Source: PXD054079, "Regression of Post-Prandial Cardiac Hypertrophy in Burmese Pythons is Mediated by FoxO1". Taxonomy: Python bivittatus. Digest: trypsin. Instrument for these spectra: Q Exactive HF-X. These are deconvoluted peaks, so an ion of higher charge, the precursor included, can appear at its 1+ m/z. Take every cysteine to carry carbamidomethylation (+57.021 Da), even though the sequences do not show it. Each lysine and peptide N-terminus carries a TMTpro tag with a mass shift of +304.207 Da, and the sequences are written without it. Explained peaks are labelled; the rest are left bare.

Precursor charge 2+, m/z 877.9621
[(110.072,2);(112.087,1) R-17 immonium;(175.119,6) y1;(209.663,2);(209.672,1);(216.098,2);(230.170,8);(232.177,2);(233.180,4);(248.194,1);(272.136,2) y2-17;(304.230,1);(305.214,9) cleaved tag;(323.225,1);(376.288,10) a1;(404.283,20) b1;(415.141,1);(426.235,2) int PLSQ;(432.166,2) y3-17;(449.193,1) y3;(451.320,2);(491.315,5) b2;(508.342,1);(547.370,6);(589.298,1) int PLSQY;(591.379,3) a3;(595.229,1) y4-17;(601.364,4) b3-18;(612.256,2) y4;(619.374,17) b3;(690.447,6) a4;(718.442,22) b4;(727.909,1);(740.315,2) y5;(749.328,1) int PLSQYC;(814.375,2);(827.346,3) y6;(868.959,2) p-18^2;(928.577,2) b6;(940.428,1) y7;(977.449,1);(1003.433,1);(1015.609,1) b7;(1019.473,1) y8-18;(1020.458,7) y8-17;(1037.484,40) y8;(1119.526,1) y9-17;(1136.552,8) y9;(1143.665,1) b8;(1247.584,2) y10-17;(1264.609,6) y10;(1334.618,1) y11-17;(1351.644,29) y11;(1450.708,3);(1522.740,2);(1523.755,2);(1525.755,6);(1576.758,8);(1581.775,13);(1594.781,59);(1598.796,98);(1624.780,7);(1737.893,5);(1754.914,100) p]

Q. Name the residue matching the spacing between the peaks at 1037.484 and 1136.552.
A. A gap of 99.068 fits valine (V), residue mass 99.068.

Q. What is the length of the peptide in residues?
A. Residue count: 12.

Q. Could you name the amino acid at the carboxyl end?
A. R = arginine.

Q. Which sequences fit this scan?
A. VSQVPLSQYCNR
Match confidence: very high

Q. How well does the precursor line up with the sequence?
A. Calc. m/z 877.9626, error -0.5 ppm.

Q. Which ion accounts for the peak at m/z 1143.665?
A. The ion observed at m/z 1143.665 is b8. It represents the first 8 residues (VSQVPLSQ), charge 1+.